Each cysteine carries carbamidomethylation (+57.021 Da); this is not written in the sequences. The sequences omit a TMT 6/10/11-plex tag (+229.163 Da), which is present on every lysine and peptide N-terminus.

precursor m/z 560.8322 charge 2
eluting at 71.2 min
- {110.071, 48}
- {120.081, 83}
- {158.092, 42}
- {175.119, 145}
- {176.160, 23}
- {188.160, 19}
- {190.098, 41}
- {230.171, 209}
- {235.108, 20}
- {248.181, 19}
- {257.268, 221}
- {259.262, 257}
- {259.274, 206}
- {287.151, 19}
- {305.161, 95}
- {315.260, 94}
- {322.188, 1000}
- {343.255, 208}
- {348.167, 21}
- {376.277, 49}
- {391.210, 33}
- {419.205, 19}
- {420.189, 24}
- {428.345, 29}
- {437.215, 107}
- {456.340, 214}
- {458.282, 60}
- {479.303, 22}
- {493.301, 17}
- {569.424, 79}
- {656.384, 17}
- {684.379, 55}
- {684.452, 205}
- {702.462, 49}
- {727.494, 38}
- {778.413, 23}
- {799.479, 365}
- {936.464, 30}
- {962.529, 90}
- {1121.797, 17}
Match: LLIDN[+0.9840]FR
Estimated confidence: 0.99
Chemical formula: C49[13C]4H86N11[15N]O14
Intensity explained: 68%
Bond coverage: 6 of 6
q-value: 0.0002
Protein match: Glucose-6-phosphate 1-dehydrogenase (zwf, P54547)
Residues: 323-329
Organism: Bacillus subtilis
Observed mass: 1119.650 Da
Annotated peaks:
- y(2), 322.188
- b(5), 799.479
- b(2), 456.340
- tag ion, 230.171
- b(1), 343.255
- b(4), 684.452
- y(1), 175.119
- y(3), 437.215
- y(2)-NH3, 305.161
- a(1), 315.260
- imm(F), 120.081
- b(3), 569.424
- y(1)-NH3, 158.092
- a(2), 428.345
- y(3)-NH3, 420.189
- y(6), 778.413
- y(3)-H2O, 419.205

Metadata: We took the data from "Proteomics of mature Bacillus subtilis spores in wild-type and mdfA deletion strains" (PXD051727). The sample was taken from Bacillus subtilis PY79. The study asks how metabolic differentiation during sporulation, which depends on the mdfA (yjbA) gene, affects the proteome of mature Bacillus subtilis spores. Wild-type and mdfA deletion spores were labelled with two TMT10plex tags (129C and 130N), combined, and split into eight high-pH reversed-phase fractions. The sample: strain: PY79; material: mature spores; extract: high pH reversed-phase peptide fraction; fraction: 4. Digestion enzyme: trypsin. The peptides were measured on Orbitrap Fusion.